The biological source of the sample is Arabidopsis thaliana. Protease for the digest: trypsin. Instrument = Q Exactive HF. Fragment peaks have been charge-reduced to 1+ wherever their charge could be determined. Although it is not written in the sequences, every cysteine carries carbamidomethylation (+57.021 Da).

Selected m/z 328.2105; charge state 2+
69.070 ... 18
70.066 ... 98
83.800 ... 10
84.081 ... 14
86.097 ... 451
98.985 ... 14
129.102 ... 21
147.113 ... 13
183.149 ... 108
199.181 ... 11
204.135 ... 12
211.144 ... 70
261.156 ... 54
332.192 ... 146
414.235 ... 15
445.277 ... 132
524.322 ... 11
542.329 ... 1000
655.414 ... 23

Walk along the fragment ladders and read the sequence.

A neutral mass of 654.406 Da follows from the precursor at m/z 328.2105 with charge 2+.

y ladder as read from the C-terminus, with water plus a proton (19.018) as the base:
y1 147.113: +128.095 = K
y2 204.135: +57.022 = G
y3 261.156: +57.021 = G
y4 332.192: +71.036 = A
y5 445.277: +113.085 = L/I
y6 542.329: +97.052 = P
From the final y ion to the whole peptide (MH+): 113.08 = L/I

The matching sequence is IPLAGGK, which has a calculated mass of 654.406 Da. Caveat: nothing in these steps tells L from I.

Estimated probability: 0.99
Fragment ions:
mz,ion
70.066,P immonium
84.081,K-NH3 immonium
86.097,L/I immonium
129.102,y(1)-H2O
147.113,y(1)
183.149,a(2)
204.135,y(2)
211.144,b(2)
261.156,y(3)
332.192,y(4)
445.277,y(5)
542.329,y(6)
655.414,precursor